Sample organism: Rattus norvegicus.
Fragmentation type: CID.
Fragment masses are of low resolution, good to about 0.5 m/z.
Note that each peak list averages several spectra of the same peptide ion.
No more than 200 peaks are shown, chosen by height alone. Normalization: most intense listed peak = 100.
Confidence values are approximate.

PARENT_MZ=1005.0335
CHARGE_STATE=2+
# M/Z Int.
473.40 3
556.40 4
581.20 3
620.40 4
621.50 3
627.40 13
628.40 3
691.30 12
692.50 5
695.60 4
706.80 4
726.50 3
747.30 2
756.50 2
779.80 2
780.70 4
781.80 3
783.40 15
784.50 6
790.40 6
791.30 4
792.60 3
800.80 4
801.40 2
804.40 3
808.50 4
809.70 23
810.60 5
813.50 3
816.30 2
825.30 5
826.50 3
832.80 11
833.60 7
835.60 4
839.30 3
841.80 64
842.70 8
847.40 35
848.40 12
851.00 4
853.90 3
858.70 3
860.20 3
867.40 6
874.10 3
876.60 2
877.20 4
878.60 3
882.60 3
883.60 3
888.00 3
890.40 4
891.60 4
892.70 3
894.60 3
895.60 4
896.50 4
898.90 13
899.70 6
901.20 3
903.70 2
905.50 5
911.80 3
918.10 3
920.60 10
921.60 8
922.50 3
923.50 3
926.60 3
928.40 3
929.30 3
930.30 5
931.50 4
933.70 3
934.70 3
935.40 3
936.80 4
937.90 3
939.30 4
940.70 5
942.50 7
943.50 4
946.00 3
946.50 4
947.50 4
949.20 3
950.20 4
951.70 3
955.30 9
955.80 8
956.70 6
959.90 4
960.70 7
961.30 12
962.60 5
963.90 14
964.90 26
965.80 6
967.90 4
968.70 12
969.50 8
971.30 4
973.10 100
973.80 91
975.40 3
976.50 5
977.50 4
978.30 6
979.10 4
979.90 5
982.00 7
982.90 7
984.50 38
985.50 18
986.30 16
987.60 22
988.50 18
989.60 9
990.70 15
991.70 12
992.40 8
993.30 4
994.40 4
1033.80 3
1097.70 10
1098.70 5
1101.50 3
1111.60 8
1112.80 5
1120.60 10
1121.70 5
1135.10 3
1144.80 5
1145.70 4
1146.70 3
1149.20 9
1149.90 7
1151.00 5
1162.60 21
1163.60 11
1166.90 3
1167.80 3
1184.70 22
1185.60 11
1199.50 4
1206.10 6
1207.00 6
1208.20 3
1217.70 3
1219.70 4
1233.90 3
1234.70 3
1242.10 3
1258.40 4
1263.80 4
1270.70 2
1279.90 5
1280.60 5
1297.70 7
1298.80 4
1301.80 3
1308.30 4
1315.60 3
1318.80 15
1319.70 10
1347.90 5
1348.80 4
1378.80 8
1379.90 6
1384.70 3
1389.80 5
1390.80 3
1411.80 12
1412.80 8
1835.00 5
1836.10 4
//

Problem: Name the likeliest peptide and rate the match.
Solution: VLDGNVNLSLHGVAM(ox)NAIR [confident]

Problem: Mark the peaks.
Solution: y4 (473.40), b6-NH3 (581.20), y5 (620.40), y6 (691.30), y7 (790.40), y7 13C (791.30), b8-NH3 (808.50), y16 2+ (841.80), y8 (847.40), y8 13C (848.40), y17 2+ (898.90), y18 2+ (955.80), y9 (984.50), y9 13C (985.50), y10 (1097.70), y10 13C (1098.70), b11 (1162.60), b11 13C (1163.60), y11 (1184.70), y11 13C (1185.60), b12 (1219.70), y12 (1297.70), y12 13C (1298.80), b13 (1318.80), b13 13C (1319.70), b14 (1389.80), b14 13C (1390.80), y13 (1411.80), y13 13C (1412.80), b18 (1835.00), b18 13C (1836.10)

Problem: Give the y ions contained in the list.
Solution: y4, y5, y6, y7, y8, y9, y10, y11, y12, y13, y16, y17 and y18.